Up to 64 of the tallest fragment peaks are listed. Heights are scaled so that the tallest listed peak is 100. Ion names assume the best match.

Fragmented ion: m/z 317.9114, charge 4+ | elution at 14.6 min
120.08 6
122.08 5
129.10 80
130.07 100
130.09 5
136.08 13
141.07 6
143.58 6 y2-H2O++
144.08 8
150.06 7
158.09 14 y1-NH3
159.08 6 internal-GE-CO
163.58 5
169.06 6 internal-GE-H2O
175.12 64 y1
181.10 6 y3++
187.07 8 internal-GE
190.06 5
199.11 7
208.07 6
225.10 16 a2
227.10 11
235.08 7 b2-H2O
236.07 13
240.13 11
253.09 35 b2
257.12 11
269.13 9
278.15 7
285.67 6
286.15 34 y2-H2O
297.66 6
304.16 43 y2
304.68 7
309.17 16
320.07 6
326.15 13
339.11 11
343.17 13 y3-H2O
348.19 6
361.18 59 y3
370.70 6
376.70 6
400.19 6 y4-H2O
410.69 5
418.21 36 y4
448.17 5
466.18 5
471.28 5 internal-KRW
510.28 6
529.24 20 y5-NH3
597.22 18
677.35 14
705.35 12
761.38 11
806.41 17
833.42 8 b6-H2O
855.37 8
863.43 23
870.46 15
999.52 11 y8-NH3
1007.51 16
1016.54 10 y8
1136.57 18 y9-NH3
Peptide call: DHKRWQGGER [secure]
Modified residues: none; Chemical formula: C53H81N21O16; Mass error: -0.4 ppm; Share of listed intensity explained: 44%; Backbone bonds with an ion: 5 of 9; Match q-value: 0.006; Observed mass: 1267.616 Da; Residues the ladder does not order: D1-H2, K3-Q6

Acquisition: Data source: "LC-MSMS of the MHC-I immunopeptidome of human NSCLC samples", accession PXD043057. Organism: Homo sapiens. Sample conditions: material: lung tumor tissue; clinical group: non-small cell lung carcinoma; extract: MHC class I immunoprecipitation (W6/32), eluted peptides. The analysis was done without digesting the sample with a protease. The instrument in this experiment was orbitrap.